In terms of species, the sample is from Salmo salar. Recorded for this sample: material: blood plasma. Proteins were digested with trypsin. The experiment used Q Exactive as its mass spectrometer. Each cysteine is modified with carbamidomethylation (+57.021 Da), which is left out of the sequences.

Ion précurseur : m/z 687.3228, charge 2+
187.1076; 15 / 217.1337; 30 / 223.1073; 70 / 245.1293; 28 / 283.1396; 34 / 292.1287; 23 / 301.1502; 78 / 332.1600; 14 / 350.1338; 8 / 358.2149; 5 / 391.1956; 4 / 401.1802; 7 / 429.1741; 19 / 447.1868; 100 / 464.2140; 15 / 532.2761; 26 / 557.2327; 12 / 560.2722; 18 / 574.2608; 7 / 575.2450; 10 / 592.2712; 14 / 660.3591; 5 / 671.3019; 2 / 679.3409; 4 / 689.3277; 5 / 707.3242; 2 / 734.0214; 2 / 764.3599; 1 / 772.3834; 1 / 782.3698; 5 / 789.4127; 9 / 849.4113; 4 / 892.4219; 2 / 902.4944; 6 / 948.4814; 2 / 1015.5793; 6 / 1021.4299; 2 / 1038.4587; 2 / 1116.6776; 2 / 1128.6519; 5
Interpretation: NSVYQPFSDIFG [confident]
Mods: none
Calculated monoisotopic mass: 1372.6299 Da
Precursor error: +0.8 ppm
Backbone bonds with an ion: 6 of 11
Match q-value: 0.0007
What each peak is:
internal SV	187.1076
internal PF-CO	217.1337
y2	223.1073
internal PF	245.1293
b3-H2O	283.1396
internal YQ	292.1287
b3	301.1502
internal PFS	332.1600
internal FSD	350.1338
internal VYQ	391.1956
b4-NH3	447.1868
b4	464.2140
internal PFSDI	560.2722
b5-H2O	574.2608
b5-NH3	575.2450
b5	592.2712
b6	689.3277
y7-H2O	764.3599
y7	782.3698
y8-H2O	892.4219
b9-NH3	1021.4299
b9	1038.4587